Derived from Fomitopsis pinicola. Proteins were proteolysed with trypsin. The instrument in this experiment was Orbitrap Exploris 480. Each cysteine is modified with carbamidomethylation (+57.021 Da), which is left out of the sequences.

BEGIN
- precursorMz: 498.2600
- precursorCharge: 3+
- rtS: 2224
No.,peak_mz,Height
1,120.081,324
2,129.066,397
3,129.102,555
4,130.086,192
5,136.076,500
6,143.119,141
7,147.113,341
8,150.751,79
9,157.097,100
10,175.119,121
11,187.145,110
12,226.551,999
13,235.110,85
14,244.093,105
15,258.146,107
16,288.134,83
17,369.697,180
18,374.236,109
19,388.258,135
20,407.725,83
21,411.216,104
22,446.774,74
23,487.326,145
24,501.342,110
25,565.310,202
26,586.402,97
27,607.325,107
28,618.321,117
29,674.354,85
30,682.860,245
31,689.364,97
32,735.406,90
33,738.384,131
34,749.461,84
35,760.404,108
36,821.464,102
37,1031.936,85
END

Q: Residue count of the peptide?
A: 13 residues long.

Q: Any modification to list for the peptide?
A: None to report.

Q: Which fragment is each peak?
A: {"b(2)": 129.07, "y(1)-H2O": 129.10, "y(1)-NH3": 130.09, "Y immonium": 136.08, "y(1)": 147.11, "b(3)": 244.09, "y(3)": 374.24, "y(4)": 487.33, "y(5)": 586.40, "y(11)-NH3++": 674.35, "y(11)++": 682.86, "y(6)": 749.46}

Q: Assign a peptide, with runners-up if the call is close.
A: GADEQDKYVINIK (99%)

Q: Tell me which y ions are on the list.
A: y1, y3, y4, y5, y6 and y11.

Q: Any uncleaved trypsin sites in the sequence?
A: It contains 1, located after K7.

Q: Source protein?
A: 26S proteasome regulatory subunit 7 homolog (DAEQUDRAFT_738388, A0A165Q663, Daedalea quercina), residues 96 to 108 (other genes whose proteins hold it: 1).

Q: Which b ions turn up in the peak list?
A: b2 and b3.